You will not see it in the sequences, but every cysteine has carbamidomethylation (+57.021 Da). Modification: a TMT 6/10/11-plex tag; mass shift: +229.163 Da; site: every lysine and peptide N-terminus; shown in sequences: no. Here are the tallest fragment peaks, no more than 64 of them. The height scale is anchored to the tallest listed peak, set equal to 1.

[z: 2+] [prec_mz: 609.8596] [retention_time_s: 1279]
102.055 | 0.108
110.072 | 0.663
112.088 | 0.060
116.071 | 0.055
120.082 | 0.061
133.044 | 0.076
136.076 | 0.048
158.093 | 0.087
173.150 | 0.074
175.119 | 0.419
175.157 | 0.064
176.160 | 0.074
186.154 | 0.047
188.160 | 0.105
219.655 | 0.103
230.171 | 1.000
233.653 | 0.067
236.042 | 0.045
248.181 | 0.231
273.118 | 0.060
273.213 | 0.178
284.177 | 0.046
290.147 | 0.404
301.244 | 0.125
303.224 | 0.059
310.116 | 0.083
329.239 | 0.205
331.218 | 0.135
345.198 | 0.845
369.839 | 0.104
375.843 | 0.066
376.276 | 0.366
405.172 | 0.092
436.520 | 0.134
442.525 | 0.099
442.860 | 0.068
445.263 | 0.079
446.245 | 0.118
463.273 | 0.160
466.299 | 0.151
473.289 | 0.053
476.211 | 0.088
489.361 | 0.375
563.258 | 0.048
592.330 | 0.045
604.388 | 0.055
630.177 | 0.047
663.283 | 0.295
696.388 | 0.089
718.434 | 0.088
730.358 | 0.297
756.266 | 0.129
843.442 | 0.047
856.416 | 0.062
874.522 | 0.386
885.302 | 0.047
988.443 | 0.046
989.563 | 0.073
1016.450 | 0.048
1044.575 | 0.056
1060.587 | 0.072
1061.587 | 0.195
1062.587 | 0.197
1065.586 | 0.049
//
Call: N[Deamidated]GVNDIK
Probability correct: 99%
Mods: deamidation on N1
Formula: C47[13C]8H93N11[15N]2O17
Theoretical neutral mass: 1217.7021 Da
Precursor error: +2.0 ppm
Bond coverage: 5 of 6
Protein's organism: Homo sapiens
Observed mass: 1217.705 Da
Ion assignments:
376.276 y1
489.361 y2
604.388 y3
718.434 y4
874.522 y6
345.198 b1
730.358 b5
843.442 b6
473.289 a3
230.171 whole tag

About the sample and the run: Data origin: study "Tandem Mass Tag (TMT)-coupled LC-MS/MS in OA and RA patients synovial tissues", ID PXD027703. Species of origin: Homo sapiens. Experimental condition: run type: fraction series; material: synovial tissue; mixed groups: rheumatoid arthritis pools and osteoarthritis pools; extract: high pH reversed-phase peptide fraction. The protease here was trypsin. Instrument: Q Exactive (fragmentation by HCD).